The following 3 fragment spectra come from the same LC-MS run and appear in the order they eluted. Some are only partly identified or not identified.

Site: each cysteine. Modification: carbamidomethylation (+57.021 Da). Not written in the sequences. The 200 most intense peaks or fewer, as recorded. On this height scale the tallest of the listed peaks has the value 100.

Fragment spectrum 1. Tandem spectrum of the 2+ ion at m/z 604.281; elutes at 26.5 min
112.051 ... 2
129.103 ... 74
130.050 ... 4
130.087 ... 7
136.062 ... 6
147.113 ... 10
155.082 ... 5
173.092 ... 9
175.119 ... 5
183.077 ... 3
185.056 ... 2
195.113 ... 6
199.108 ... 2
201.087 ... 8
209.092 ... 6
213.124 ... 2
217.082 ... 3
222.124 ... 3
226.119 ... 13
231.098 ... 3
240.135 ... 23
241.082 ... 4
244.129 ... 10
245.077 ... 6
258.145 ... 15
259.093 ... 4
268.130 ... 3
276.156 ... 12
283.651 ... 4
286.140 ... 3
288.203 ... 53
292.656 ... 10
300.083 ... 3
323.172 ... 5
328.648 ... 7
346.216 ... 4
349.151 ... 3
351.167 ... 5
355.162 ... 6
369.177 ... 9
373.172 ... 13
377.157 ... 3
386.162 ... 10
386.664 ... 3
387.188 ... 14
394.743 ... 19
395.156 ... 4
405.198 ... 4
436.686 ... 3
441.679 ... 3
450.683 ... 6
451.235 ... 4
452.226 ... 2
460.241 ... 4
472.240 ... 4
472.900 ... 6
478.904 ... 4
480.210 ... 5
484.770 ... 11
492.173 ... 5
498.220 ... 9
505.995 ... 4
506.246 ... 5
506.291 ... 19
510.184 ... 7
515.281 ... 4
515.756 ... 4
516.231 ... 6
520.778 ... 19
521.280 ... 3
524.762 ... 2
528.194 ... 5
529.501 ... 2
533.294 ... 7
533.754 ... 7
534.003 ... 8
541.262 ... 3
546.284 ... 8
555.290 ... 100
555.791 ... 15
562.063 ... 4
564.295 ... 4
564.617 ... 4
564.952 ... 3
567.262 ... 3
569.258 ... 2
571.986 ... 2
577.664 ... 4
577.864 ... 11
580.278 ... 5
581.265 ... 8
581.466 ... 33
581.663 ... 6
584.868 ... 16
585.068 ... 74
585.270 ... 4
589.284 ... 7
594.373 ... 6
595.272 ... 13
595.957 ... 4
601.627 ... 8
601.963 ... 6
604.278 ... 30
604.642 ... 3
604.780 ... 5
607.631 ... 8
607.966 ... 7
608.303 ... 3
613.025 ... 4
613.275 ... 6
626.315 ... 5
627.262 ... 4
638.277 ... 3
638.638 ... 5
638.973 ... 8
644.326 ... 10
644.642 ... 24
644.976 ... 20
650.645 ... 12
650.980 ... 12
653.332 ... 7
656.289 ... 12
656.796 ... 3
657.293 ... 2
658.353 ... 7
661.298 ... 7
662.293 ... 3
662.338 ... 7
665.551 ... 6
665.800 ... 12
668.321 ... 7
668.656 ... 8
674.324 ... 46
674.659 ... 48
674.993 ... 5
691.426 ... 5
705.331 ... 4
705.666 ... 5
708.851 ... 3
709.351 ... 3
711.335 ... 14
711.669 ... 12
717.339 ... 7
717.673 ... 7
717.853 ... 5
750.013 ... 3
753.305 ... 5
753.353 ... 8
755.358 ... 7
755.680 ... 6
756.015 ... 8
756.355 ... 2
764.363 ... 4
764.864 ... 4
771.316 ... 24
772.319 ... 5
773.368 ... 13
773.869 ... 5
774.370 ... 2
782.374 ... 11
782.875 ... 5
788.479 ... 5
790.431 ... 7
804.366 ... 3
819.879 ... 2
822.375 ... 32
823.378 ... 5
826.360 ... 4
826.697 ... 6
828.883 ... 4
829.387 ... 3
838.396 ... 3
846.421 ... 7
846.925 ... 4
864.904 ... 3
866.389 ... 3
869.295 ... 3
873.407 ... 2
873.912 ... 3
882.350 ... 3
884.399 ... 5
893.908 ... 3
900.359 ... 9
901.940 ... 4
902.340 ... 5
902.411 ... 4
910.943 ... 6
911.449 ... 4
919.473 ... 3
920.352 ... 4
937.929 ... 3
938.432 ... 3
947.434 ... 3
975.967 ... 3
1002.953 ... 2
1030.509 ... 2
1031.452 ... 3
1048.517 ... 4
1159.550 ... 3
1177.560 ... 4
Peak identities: no assignments
Putative IDs: unidentified
Measured neutral mass: 1206.547 Da

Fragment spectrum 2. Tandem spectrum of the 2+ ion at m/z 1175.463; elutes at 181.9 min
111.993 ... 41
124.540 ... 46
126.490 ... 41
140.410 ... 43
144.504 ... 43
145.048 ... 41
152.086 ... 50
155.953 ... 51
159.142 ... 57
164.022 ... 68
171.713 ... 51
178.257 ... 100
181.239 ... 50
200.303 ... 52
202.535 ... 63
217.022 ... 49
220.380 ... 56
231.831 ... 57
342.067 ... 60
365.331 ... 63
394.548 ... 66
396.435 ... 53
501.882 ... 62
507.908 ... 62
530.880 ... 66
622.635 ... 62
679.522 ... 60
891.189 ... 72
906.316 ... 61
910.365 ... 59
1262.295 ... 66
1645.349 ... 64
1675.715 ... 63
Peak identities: no assignments
Putative IDs: unknown
Measured neutral mass: 2348.911 Da

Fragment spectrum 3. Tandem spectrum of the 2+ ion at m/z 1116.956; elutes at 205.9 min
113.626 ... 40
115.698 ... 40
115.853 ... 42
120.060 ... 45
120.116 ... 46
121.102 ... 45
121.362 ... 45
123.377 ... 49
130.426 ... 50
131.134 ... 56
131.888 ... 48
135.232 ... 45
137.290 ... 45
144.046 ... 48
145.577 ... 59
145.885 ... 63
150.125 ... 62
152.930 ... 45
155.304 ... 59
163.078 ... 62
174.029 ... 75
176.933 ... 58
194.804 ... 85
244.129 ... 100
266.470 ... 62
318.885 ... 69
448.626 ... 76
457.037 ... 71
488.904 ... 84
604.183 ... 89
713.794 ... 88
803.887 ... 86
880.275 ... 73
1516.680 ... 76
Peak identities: no assignments
Putative IDs: unassigned
Measured neutral mass: 2231.897 Da

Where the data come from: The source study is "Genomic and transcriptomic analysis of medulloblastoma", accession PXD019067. The sample was sourced from Mus musculus. Recorded for this sample: material: cerebellar neural progenitor cells (primary culture); extract: phosphopeptides. Digestion was done with trypsin. Acquired on LTQ Orbitrap Elite.